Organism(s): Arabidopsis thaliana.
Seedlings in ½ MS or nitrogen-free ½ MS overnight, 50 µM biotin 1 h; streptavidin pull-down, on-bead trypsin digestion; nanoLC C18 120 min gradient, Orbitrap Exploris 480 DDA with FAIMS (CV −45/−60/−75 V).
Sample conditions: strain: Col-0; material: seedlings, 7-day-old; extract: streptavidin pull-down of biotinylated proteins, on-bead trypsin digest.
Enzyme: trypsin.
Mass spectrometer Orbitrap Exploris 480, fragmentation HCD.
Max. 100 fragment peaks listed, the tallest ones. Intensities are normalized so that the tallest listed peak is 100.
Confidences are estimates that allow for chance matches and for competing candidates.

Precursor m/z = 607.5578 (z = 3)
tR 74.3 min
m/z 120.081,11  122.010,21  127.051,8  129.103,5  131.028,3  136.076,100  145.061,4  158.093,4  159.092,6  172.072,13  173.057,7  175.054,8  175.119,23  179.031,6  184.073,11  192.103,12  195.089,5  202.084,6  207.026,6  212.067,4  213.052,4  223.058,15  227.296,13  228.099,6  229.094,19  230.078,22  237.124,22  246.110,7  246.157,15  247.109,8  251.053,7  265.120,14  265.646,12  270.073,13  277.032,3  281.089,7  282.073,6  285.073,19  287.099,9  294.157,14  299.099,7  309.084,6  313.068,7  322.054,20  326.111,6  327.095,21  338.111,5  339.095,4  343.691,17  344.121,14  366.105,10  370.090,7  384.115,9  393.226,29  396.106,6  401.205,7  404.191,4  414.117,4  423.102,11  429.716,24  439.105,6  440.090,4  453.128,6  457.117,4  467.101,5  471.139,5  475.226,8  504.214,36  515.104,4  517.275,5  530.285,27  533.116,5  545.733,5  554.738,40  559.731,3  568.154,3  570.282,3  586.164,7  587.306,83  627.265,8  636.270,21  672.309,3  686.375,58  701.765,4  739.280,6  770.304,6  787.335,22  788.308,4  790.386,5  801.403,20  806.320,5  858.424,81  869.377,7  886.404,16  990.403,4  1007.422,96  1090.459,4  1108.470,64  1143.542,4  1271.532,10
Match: GGNDGC[Methylthio]YTC[Methylthio]GDVGHFAR
Posterior probability: 99%
Other possibilities: n/a
Modified residues: methylthio (MMTS) blocking on C6 and methylthio (MMTS) blocking on C9
Explained intensity: 79%
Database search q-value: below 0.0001
Neutral mass: 1819.652 Da
Stretches of unproven order: G1-N3, G5-C6
Peak identities: imm(F) (120.081) | imm(Y) (136.076) | DG-CO internal (145.061) | y_1-NH3 (158.093) | GN internal (172.072) | DG internal (173.057) | y_1 (175.119) | GC[Methylthio]-CO internal (179.031) | GH internal (195.089) | ND-CO internal (202.084) | GC[Methylthio] internal (207.026) | b_3-NH3 (212.067) | TC[Methylthio]-CO internal (223.058) | b_3 (229.094) | ND internal (230.078) | YT-CO internal (237.124) | y_2 (246.157) | YT-H2O internal (247.109) | TC[Methylthio] internal (251.053) | YT internal (265.120) | y_4++ (265.646) | C[Methylthio]Y-CO internal (285.073) | GND internal (287.099) | y_5++ (294.157) | C[Methylthio]Y internal (313.068) | DGC[Methylthio] internal (322.054) | b_4-H2O (326.111) | b_4-NH3 (327.095) | y_6++ (343.691) | b_4 (344.121) | GC[Methylthio]Y internal (370.090) | b_5-NH3 (384.115) | y_3 (393.226) | C[Methylthio]YT-H2O internal (396.106) | y_7++ (401.205) | C[Methylthio]YT internal (414.117) | TC[Methylthio]GD internal (423.102) | y_8++ (429.716) | GC[Methylthio]YT internal (471.139) | y_9++ (504.214) | y_4 (530.285) | b_6-NH3 (533.116) | y_10-H2O++ (545.733) | y_10++ (554.738) | y_5-NH3 (570.282) | y_5 (587.306) | y_11-H2O++ (627.265) | y_11++ (636.270) | y_6 (686.375) | y_12-H2O++ (701.765) | y_13++ (739.280) | y_7 (801.403) | y_8 (858.424) | y_9-NH3 (990.403) | y_9 (1007.422) | y_10-H2O (1090.459) | y_10 (1108.470) | y_11 (1271.532)